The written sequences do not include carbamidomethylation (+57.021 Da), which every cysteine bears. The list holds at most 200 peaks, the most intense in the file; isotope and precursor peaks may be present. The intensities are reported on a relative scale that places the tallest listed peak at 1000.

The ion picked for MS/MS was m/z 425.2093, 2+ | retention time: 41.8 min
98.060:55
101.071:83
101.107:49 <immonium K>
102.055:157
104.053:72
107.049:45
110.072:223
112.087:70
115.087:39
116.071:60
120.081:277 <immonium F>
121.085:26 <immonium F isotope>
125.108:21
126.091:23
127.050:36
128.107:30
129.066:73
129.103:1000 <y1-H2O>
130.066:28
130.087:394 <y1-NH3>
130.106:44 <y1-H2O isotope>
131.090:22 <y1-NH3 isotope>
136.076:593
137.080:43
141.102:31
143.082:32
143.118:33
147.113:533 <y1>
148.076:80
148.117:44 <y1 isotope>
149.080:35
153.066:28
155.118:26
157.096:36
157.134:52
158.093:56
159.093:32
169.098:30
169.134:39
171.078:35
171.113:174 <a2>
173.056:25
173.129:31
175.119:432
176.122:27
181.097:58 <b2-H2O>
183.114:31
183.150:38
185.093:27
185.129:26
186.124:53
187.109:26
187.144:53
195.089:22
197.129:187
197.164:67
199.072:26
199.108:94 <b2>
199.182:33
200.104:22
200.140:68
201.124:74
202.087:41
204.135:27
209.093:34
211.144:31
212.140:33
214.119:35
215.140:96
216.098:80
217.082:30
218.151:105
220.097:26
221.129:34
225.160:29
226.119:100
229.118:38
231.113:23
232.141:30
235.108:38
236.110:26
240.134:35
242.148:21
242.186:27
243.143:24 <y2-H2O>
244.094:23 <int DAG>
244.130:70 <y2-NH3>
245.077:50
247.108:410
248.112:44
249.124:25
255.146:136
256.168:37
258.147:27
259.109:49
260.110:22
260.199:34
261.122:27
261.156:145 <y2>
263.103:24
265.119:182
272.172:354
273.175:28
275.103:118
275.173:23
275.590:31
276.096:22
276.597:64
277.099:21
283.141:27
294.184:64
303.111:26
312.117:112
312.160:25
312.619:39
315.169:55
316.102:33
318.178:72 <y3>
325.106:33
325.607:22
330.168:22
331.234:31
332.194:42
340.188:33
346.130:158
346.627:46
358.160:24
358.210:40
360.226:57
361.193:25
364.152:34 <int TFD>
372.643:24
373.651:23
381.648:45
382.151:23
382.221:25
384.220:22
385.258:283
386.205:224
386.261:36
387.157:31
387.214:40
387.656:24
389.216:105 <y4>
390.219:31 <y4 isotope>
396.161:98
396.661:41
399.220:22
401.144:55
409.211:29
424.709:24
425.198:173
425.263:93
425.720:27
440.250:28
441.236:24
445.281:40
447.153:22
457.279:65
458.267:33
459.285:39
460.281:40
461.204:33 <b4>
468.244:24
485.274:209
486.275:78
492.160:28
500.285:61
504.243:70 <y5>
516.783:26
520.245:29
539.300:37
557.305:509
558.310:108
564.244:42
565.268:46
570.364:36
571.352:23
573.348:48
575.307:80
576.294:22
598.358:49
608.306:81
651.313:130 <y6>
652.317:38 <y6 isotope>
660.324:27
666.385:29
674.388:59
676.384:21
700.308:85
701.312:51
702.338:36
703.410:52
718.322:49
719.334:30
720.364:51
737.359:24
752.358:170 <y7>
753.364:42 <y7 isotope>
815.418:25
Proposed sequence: PTFDAGNK (confidence 99%)
Molecular formula: C37H56N10O13 | Mass error: +1.4 ppm | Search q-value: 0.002 | Source protein: Lipocalin/cytosolic fatty-acid binding domain-containing protein (A0A8R2R486) | Neutral mass: 848.404 Da | Termini: one end was not made by the enzyme

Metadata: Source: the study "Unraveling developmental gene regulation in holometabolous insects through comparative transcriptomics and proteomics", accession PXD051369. Biological source: Bombyx mori. Sample conditions: material: whole animal; time: pupa, day 3 post-pupation; stage: pupa. The protein sample was treated with trypsin for digestion. The measurements used Orbitrap Exploris 480 as the mass spectrometer and HCD for fragmentation.